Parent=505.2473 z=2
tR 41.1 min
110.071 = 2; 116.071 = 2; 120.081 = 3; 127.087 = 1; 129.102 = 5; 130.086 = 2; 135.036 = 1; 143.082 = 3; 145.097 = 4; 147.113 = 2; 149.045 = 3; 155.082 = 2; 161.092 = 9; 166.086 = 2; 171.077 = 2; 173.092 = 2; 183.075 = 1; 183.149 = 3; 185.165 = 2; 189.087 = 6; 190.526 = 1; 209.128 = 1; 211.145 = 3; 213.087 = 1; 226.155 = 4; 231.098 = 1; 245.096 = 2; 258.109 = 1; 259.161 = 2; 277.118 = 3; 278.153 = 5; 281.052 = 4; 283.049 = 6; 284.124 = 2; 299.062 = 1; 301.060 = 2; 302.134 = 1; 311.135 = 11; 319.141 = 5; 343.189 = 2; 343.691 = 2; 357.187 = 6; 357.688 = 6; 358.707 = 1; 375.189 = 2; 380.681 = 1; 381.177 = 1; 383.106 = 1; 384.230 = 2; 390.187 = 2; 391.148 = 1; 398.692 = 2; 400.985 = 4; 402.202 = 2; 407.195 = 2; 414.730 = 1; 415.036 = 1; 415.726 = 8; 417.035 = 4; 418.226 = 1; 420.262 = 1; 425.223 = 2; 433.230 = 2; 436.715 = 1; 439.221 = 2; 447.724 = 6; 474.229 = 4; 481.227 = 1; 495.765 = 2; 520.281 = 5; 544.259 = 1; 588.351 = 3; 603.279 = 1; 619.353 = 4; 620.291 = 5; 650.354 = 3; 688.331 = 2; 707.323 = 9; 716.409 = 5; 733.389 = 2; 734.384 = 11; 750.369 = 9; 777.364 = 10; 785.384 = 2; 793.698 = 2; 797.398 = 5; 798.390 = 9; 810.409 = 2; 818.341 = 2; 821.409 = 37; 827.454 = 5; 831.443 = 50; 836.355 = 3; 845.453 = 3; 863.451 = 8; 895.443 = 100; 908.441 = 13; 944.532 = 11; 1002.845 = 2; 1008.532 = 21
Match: TSSDVIEMK
How sure: 0.99
Chemical formula: C41H72N10O17S
Calculated monoisotopic mass: 1008.4798 Da
Share of listed intensity explained: 20%
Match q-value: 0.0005
From protein: Exosome RNA helicase MTR4 (MTREX, P42285)
Location: 865-873
Protein's organism: Homo sapiens
Order not shown by the fragments: none
Annotation: 129.102 [y1-18], 130.086 [y1-17], 147.113 [y1], 161.092 [a2], 171.077 [b2-18], 189.087 [b2], 258.109 [b3-18], 278.153 [y2], 391.148 [b4], 402.202 [y7-18(2+)], 407.195 [y3], 520.281 [y4], 619.353 [y5], 734.384 [y6], 821.409 [y7], 908.441 [y8]
Probably co-isolated: KPPPPAQEF, charge 2, m/z 505.77; its peaks: 166.086 [y1], 226.155 [b2], 420.262 [b4], 588.351 [b6], 688.331 [y6], 716.409 [b7], 785.384 [y7], 845.453 [b8]

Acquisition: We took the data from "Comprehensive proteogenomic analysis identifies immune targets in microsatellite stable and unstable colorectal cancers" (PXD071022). Species: Homo sapiens. Recorded for this sample: material: primary tumor tissue (colon); clinical group: gastrointestinal stromal tumor; extract: HLA class I peptides (W6/32 immunoprecipitation). The peptides were analyzed without enzymatic digestion. Measured on Orbitrap Ascend.